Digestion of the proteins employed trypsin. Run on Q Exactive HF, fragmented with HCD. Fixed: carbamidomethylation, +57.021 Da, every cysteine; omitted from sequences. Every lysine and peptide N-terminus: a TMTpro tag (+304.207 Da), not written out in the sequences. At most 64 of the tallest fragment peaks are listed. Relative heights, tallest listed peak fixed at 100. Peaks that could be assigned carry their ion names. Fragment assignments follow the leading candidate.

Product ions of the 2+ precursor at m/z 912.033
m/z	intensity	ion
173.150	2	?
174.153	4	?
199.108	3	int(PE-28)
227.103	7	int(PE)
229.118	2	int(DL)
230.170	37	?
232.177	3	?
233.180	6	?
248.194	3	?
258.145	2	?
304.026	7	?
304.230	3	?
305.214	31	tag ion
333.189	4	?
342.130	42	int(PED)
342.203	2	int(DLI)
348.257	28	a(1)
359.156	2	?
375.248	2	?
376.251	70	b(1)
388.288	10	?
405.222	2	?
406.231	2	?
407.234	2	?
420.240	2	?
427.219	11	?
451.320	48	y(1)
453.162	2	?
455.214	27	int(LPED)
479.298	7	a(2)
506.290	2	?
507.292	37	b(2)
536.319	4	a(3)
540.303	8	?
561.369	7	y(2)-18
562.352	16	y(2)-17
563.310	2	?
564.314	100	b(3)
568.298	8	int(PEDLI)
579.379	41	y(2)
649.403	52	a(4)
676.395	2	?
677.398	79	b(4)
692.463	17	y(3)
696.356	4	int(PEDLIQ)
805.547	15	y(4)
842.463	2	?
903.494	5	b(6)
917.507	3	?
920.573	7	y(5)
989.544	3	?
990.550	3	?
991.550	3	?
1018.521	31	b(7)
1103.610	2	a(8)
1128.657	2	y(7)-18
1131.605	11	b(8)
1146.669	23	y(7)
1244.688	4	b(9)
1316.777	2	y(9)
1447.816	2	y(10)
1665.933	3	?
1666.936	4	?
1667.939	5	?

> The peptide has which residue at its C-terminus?
Lysine, K.

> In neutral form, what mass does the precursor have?
First m/z − 1.00728, then × 2: 1822.051 Da.

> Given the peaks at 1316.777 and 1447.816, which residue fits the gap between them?
A gap of 131.039 fits methionine (M), residue mass 131.040.

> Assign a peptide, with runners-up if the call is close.
AMGLPEDLIQK 99%

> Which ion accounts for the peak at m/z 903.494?
The ion b(6) accounts for m/z 903.494: the first 6 residues (AMGLPE), charge 1+.

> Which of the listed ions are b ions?
b1, b2, b3, b4, b6, b7, b8 and b9.

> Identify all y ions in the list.
y1, y2, y3, y4, y5, y7, y9 and y10.

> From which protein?
Fatty acid-binding protein, liver (Fabp1, P02692), residues 21 to 31.